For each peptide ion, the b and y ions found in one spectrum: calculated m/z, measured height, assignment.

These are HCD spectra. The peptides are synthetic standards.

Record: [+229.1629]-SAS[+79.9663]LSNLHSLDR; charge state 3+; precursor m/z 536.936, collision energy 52
175.119	100	y1
314.164	6	y5^2
317.202	54	b1
388.239	42	b2
403.230	13	y3
490.262	50	y4
627.321	14	y5
740.405	1	y6
854.448	1	y7

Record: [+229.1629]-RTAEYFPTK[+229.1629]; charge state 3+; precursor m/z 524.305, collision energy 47
193.639	6	b1^2
244.163	11	b2^2
279.682	11	b3^2
287.692	10	y3^2
344.203	100	b4^2
376.276	69	y1
386.271	10	b1
425.735	18	b5^2
477.323	89	y2
487.319	12	b2
499.269	5	b6^2
547.795	2	b7^2
558.356	8	b3
574.376	78	y3
687.399	54	b4
721.445	5	y4
850.462	13	b5
884.508	1	y5
997.530	4	b6

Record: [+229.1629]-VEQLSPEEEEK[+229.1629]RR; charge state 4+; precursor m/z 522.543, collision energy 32
175.119	5	y1
230.164	1	y3^3
273.178	1	y4^3
316.193	1	y5^3
329.239	4	b1
344.743	1	y3^2
359.207	3	y6^3
409.264	1	y4^2
434.572	33	y8^3
458.281	12	b2
463.583	12	y9^3
473.785	3	y5^2
501.277	2	y10^3
538.307	6	y6^2
586.340	48	b3
602.828	7	y7^2
638.351	2	b12^3
651.354	100	y8^2
694.870	31	y9^2
699.424	19	b4
751.412	6	y10^2
786.456	9	b5

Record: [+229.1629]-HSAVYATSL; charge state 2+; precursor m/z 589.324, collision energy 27
132.102	5	y1
219.134	48	y2
312.687	15	b4^2
320.182	23	y3
367.229	3	b1
391.219	5	y4
394.219	81	b5^2
429.737	100	b6^2
454.261	2	b2
480.261	42	b7^2
523.777	8	b8^2
525.298	14	b3
554.282	6	y5
624.367	57	b4
787.430	30	b5
858.467	44	b6
959.515	17	b7
1046.547	1	b8

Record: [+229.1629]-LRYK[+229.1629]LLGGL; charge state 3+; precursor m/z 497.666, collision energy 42
132.102	100	y1
189.123	77	y2
246.145	29	y3
250.181	26	b2^2
331.713	6	b3^2
343.254	32	b1
359.229	10	y4
499.355	6	b2
510.342	13	b4^2
566.884	16	b5^2
574.871	32	y8^2
623.426	6	b6^2
662.419	35	b3
680.447	10	b8^2
829.571	6	y6
992.634	10	y7